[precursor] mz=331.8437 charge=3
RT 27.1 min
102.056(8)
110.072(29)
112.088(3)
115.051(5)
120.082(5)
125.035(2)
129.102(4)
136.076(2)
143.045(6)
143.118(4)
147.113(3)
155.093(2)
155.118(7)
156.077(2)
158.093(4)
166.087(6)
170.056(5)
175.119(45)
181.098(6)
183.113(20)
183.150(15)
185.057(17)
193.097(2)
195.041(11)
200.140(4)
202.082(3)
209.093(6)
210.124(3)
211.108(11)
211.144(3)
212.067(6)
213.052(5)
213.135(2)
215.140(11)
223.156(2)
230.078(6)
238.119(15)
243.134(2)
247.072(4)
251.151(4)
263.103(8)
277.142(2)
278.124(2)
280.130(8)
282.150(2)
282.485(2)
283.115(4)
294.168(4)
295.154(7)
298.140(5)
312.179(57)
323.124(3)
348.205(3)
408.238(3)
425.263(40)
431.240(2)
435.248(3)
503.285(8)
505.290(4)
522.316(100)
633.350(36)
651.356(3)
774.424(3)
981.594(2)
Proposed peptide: DNLEPLHR, probability 99%
Precursor mass error: +5.4 ppm | Backbone bonds with an ion: 6 of 7 | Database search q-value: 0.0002
Fragment ions:
102.056(8) [imm(E)]
110.072(29) [imm(H)]
112.088(3) [imm(R-NH3)]
115.051(5) [n/a]
120.082(5) [n/a]
125.035(2) [n/a]
129.102(4) [n/a]
136.076(2) [n/a]
143.045(6) [n/a]
143.118(4) [n/a]
147.113(3) [n/a]
155.093(2) [n/a]
155.118(7) [n/a]
156.077(2) [n/a]
158.093(4) [y1-NH3+]
166.087(6) [n/a]
170.056(5) [n/a]
175.119(45) [y1+]
181.098(6) [n/a]
183.113(20) [n/a]
183.150(15) [internal-PL-CO]
185.057(17) [n/a]
193.097(2) [n/a]
195.041(11) [n/a]
200.140(4) [n/a]
202.082(3) [a2+]
209.093(6) [n/a]
210.124(3) [n/a]
211.108(11) [n/a]
211.144(3) [internal-PL]
212.067(6) [b2-H2O+]
213.052(5) [b2-NH3+]
213.135(2) [y3++]
215.140(11) [internal-LE-CO]
223.156(2) [internal-LH-CO]
230.078(6) [b2+]
238.119(15) [n/a]
243.134(2) [internal-LE]
247.072(4) [n/a]
251.151(4) [internal-LH]
263.103(8) [n/a]
277.142(2) [n/a]
278.124(2) [n/a]
280.130(8) [n/a]
282.150(2) [n/a]
282.485(2) [n/a]
283.115(4) [n/a]
294.168(4) [y2-H2O+]
295.154(7) [y2-NH3+]
298.140(5) [n/a]
312.179(57) [y2+]
323.124(3) [n/a]
348.205(3) [internal-PLH]
408.238(3) [y3-NH3+]
425.263(40) [y3+]
431.240(2) [n/a]
435.248(3) [n/a]
503.285(8) [n/a]
505.290(4) [y4-NH3+]
522.316(100) [y4+]
633.350(36) [y5-H2O+]
651.356(3) [y5+]
774.424(3) [n/a]
981.594(2) [n/a]

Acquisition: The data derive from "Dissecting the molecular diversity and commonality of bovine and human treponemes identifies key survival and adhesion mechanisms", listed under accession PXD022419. The sample: material: cell pellet. The protease used was trypsin. The mass spectrometer was Q Exactive.